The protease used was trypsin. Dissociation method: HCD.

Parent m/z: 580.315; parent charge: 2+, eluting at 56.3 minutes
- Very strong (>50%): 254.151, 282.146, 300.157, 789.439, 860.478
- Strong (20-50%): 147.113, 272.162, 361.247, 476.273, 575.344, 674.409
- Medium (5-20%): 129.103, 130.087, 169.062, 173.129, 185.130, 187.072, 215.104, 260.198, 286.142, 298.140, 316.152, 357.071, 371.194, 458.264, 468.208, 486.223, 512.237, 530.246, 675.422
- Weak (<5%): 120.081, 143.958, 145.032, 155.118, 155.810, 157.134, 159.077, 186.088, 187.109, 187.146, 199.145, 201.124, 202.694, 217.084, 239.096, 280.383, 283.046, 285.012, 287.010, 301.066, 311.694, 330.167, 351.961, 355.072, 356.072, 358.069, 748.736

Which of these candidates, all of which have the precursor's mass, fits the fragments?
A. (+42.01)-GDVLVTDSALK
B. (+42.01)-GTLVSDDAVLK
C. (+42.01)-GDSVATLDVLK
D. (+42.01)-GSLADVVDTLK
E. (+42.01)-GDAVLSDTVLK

Final answer: D, (+42.01)-GSLADVVDTLK. Ion types: b and y; matched: 2 for A, 2 for B, 2 for C, 12 for D and 3 for E.

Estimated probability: 0.99
Interpreted peaks:
y1-H2O: 129.103
y1-NH3: 130.087
y1: 147.113
LA-CO internal: 157.134
a2: 159.077
b2-H2O: 169.062
SL-CO internal: 173.129
LA internal: 185.130
b2: 187.072
DV-CO internal: 187.109
VV internal: 199.145
SL internal: 201.124
DV internal: 215.104
DT internal: 217.084
y2: 260.198
a3: 272.162
b3-H2O: 282.146
ADV internal: 286.142
VDT-H2O internal: 298.140
b3: 300.157
VDT internal: 316.152
DTL internal: 330.167
y3: 361.247
b4: 371.194
y4-H2O: 458.264
b5-H2O: 468.208
y4: 476.273
b5: 486.223
y5: 575.344
y6: 674.409
y7: 789.439
y8: 860.478